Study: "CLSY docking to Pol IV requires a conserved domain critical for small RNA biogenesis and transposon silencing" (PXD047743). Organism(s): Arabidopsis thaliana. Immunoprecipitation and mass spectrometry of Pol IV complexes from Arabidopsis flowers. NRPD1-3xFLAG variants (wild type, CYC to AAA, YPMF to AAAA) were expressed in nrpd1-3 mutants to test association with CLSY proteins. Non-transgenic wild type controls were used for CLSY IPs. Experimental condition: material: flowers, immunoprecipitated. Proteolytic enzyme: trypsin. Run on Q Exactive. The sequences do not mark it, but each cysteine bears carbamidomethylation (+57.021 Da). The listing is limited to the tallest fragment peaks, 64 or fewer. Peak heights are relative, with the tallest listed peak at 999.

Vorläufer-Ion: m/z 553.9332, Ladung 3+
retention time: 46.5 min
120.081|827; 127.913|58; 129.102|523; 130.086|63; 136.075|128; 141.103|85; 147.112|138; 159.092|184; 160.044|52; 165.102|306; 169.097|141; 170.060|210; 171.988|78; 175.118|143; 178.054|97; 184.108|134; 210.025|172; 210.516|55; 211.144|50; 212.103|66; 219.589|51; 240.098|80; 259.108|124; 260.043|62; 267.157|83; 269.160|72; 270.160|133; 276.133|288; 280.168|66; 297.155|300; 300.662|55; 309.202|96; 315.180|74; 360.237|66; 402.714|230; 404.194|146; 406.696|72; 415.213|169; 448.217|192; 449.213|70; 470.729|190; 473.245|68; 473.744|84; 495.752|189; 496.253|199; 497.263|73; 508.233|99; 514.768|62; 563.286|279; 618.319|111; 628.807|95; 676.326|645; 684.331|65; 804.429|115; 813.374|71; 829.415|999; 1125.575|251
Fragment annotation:
175.118  y1
360.237  y3
618.319  y5
829.415  y7
415.213  y7 2+
514.768  y9 2+
1125.575  y10
563.286  y10 2+
628.807  y11 2+
276.133  b2
404.194  b3
300.662  y5-H2O 2+
406.696  y7-NH3 2+
470.729  y8-NH3 2+
684.331  y12-NH3 2+
259.108  b2-NH3
813.374  b7-H2O
141.103  int PA-CO
169.097  int PA
184.108  int PN-CO
212.103  int PN
297.155  int PAQ
120.081  F immonium
First choice: FQQMPAQPNEEKGR
Match confidence: 0.99
Calculated mass: 1658.7835 Da
Backbone bonds with an ion: 8 of 13
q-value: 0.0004
Measured neutral mass: 1658.778 Da
Order taken from the database: F1-Q2, A6-Q7, P8-N9, K12-G13